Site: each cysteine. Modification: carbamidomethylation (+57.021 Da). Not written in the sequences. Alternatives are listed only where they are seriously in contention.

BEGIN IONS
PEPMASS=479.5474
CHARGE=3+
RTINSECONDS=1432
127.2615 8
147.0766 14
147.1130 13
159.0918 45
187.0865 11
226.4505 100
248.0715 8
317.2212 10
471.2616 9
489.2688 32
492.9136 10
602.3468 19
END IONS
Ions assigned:
147.1130: y1 +K
317.2212: y3 +GI
489.2688: y5 +GD
602.3468: y6 +I
248.0715: b2 +CS
471.2616: y5-H2O
159.0918: immonium W
Ranking:
* CSCSPGWIGDGIK	fairly confident
Modifications: only the fixed ones
Formula: C60H93N17O20S2
Monoisotopic mass: 1435.6224 Da
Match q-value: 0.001
Protein match: Fibrillin-1 (FBN1, P35555)
Protein positions: 1348-1360
Precursor neutral mass: 1435.620 Da
Order not shown by the fragments: C1-S2, C3-W7, G9-D10, G11-I12

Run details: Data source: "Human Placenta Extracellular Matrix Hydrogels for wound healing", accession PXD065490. The sample was sourced from Homo sapiens. Conditions of this sample: material: decellularized placental extracellular matrix. Cleavage enzyme: trypsin. Instrument for these spectra: Orbitrap Exploris 480.